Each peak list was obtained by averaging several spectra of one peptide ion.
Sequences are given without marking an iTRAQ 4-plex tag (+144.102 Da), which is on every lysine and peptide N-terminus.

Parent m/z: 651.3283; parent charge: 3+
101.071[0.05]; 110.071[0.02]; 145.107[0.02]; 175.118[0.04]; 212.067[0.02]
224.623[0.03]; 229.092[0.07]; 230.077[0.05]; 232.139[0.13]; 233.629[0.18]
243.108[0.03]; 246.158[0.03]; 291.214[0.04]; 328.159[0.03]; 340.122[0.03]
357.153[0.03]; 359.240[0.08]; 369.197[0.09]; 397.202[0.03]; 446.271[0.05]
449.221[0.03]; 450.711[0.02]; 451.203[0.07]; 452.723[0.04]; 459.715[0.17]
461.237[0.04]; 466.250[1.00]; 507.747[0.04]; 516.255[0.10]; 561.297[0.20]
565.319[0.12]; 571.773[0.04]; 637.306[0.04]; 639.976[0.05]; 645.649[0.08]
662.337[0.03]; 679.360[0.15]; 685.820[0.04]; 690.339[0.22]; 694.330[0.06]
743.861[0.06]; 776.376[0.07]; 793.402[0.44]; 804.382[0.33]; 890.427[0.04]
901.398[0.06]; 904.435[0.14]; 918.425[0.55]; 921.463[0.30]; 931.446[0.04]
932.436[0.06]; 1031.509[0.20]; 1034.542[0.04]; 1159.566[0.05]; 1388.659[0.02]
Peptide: TLSDENNLQNNVPHGR [99%]
Modified residues: only the fixed ones; Elemental formula: C77[13C]3H130N27[15N]O29; Calculated mass: 1950.9630 Da; Order taken from the database: none
Assignments:
| m/z | ion |
|---|---|
| 101.071 | imm. Q |
| 110.071 | imm. H |
| 145.107 | cleaved tag |
| 175.118 | y1 |
| 229.092 | internal-NN |
| 232.139 | y2 |
| 233.629 | y4++ |
| 243.108 | internal-QN |
| 246.158 | b1 |
| 328.159 | internal-NNV |
| 357.153 | internal-QNN |
| 359.240 | b2 |
| 369.197 | y3 |
| 397.202 | y7++ |
| 446.271 | b3 |
| 449.221 | y4-NH3 |
| 452.723 | y8-NH3++ |
| 461.237 | y8++ |
| 466.250 | y4 |
| 561.297 | b4 |
| 565.319 | y5 |
| 645.649 | p-NH3+++ |
| 662.337 | y6-NH3 |
| 679.360 | y6 |
| 690.339 | b5 |
| 776.376 | y7-NH3 |
| 793.402 | y7 |
| 804.382 | b6 |
| 890.427 | a7 |
| 901.398 | b7-NH3 |
| 904.435 | y8-NH3 |
| 918.425 | b7 |
| 921.463 | y8 |
| 1031.509 | b8 |
| 1034.542 | y9 |
| 1159.566 | b9 |

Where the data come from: Organism: Plasmodium falciparum. The spectra were recorded with HCD fragmentation.